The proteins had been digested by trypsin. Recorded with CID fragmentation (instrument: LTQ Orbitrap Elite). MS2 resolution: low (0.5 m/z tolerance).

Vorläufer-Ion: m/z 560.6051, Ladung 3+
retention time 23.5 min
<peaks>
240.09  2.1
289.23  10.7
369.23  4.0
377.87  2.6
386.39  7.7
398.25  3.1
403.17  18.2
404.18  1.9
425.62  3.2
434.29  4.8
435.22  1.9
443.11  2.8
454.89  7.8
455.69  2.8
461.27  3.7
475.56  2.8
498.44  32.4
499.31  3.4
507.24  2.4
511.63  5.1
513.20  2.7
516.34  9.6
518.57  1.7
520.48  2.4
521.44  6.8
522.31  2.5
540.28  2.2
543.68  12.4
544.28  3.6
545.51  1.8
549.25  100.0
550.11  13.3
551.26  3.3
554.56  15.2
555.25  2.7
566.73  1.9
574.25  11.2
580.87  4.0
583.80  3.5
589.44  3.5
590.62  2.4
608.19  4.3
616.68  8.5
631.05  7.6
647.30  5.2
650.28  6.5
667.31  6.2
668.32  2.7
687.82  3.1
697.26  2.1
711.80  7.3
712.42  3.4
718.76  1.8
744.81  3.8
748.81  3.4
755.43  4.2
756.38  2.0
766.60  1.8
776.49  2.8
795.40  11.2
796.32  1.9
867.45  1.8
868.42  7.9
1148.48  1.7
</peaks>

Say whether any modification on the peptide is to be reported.
Yes. What should be reported: trioxidation on C9.

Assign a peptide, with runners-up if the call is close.
QEEKEQIKC[Trioxidation]LNNR - probable, 90%

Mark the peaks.
- y2+ +NR, 289.23
- y3+ +N, 403.17
- y4+ +L, 516.34
- y5+ +C[Trioxidation], 667.31
- y6+ +K, 795.40
- y6++, 398.25
- y7++ +I, 454.89
- y10++ +KEQ, 647.30
- y11++ +E, 711.80
- y12++ +E, 776.49
- b8++, 507.24
- y5-NH3+, 650.28
- b2-H2O+, 240.09
- b3-H2O+, 369.23
- b7-NH3+, 868.42
- b8-H2O++ or y4-H2O+, 498.44
- precursor-H2O+++, 554.56
- y3+ iso1, 404.18
- y5+ iso1, 668.32
- y6+ iso1, 796.32

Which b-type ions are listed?
b8.

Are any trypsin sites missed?
2 (after K4 and K8).

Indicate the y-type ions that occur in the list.
y2, y3, y4, y5, y6, y7, y10, y11 and y12.